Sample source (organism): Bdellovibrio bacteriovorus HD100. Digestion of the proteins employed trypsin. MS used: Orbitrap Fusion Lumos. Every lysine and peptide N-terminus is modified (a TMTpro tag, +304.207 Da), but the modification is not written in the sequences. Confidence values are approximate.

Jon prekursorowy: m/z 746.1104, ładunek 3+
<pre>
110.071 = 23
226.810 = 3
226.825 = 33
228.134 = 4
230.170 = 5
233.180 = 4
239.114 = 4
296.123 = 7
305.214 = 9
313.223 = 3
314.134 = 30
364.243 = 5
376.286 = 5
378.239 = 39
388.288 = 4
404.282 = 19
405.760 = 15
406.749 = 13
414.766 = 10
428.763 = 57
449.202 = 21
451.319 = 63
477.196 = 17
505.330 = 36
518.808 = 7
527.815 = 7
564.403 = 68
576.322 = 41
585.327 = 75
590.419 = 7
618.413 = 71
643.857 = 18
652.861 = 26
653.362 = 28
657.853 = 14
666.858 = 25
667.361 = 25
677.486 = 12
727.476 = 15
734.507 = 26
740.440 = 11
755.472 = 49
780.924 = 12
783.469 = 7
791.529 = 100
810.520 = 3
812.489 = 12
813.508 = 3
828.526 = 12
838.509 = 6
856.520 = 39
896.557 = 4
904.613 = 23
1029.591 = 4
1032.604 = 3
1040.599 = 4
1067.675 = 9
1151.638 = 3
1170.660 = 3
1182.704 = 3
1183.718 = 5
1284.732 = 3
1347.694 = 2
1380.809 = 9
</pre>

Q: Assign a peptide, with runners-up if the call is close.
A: VTLHTPTDYIGGILK [99%]

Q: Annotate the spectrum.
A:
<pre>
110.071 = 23 [H immonium]
226.810 = 3 [none]
226.825 = 33 [none]
228.134 = 4 [internal-IGG]
230.170 = 5 [none]
233.180 = 4 [none]
239.114 = 4 [internal-HT]
296.123 = 7 [internal-PTD-H2O]
305.214 = 9 [tag ion]
313.223 = 3 [none]
314.134 = 30 [internal-PTD]
364.243 = 5 [none]
376.286 = 5 [a1]
378.239 = 39 [b4(2+)]
388.288 = 4 [none]
404.282 = 19 [b1]
405.760 = 15 [none]
406.749 = 13 [none]
414.766 = 10 [none]
428.763 = 57 [b5(2+)]
449.202 = 21 [internal-DYIG]
451.319 = 63 [y1]
477.196 = 17 [internal-PTDY]
505.330 = 36 [b2]
518.808 = 7 [b7-H2O(2+)]
527.815 = 7 [b7(2+)]
564.403 = 68 [y2]
576.322 = 41 [b8-H2O(2+)]
585.327 = 75 [b8(2+)]
590.419 = 7 [a3]
618.413 = 71 [b3]
643.857 = 18 [none]
652.861 = 26 [none]
653.362 = 28 [none]
657.853 = 14 [b9-H2O(2+)]
666.858 = 25 [b9(2+)]
667.361 = 25 [b9(2+) 13C]
677.486 = 12 [y3]
727.476 = 15 [a4]
734.507 = 26 [y4]
740.440 = 11 [precursor-NH3(3+)]
755.472 = 49 [b4]
780.924 = 12 [none]
783.469 = 7 [none]
791.529 = 100 [y5]
810.520 = 3 [none]
812.489 = 12 [none]
813.508 = 3 [none]
828.526 = 12 [a5]
838.509 = 6 [b5-H2O]
856.520 = 39 [b5]
896.557 = 4 [none]
904.613 = 23 [y6]
1029.591 = 4 [none]
1032.604 = 3 [none]
1040.599 = 4 [none]
1067.675 = 9 [y7]
1151.638 = 3 [b8-H2O]
1170.660 = 3 [none]
1182.704 = 3 [y8]
1183.718 = 5 [none]
1284.732 = 3 [none]
1347.694 = 2 [none]
1380.809 = 9 [y10]
</pre>

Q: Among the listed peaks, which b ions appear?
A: b1, b2, b3, b4, b5, b7, b8 and b9.

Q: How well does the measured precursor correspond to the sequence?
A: A theoretical m/z of 746.1114 puts the error at -1.4 ppm.

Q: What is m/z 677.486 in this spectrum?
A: The ion at m/z 677.486 is y3, corresponding to the last 3 residues (ILK), charge 1+.

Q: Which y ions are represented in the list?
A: y1, y2, y3, y4, y5, y6, y7, y8 and y10.